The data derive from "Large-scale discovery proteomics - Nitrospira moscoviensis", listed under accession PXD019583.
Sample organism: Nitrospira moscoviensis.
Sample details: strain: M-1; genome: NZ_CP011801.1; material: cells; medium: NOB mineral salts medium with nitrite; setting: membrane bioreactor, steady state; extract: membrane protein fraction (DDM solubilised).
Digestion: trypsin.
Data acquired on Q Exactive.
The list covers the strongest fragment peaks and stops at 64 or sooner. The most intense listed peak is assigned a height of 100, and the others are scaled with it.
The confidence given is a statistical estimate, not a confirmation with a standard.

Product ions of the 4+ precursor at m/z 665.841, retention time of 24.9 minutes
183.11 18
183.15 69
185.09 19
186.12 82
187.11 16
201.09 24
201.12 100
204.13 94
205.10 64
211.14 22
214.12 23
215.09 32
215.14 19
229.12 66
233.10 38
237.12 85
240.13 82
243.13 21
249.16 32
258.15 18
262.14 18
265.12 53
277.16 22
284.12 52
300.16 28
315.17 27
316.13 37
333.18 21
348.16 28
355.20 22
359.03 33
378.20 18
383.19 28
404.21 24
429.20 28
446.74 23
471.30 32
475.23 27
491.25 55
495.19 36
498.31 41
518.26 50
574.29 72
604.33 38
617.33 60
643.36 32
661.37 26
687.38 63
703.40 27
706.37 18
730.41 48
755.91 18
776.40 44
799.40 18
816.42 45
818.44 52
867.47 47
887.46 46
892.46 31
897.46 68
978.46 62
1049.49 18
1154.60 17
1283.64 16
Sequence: MTTYLEKPADVKETWHLVNAEGK 99%
Mods: none | Backbone bonds with an ion: 13 of 22 | Source protein: Large ribosomal subunit protein uL13 (rplM, A0A0K2GC42) | Residues: 1-23 | Neutral mass: 2659.335 Da
What each peak is:
183.11 18 ?
183.15 69 ?
185.09 19 ?
186.12 82 y2-H2O
187.11 16 y2-NH3
201.09 24 ?
201.12 100 ?
204.13 94 y2
205.10 64 a2
211.14 22 ?
214.12 23 ?
215.09 32 b2-H2O
215.14 19 ?
229.12 66 ?
233.10 38 b2
237.12 85 ?
240.13 82 ?
243.13 21 ?
249.16 32 ?
258.15 18 ?
262.14 18 ?
265.12 53 ?
277.16 22 ?
284.12 52 int(PAD)
300.16 28 y6-H2O++
315.17 27 y3-H2O
316.13 37 b3-H2O
333.18 21 y3
348.16 28 ?
355.20 22 int(EKP)
359.03 33 ?
378.20 18 int(TYL)
383.19 28 int(PADV)
404.21 24 y4
429.20 28 ?
446.74 23 ?
471.30 32 ?
475.23 27 ?
491.25 55 ?
495.19 36 ?
498.31 41 ?
518.26 50 y5
574.29 72 ?
604.33 38 ?
617.33 60 y6
643.36 32 ?
661.37 26 ?
687.38 63 ?
703.40 27 ?
706.37 18 y12++
730.41 48 y7
755.91 18 y13++
776.40 44 y20+++
799.40 18 ?
816.42 45 ?
818.44 52 ?
867.47 47 y8
887.46 46 ?
892.46 31 ?
897.46 68 b15++
978.46 62 ?
1049.49 18 ?
1154.60 17 y10
1283.64 16 y11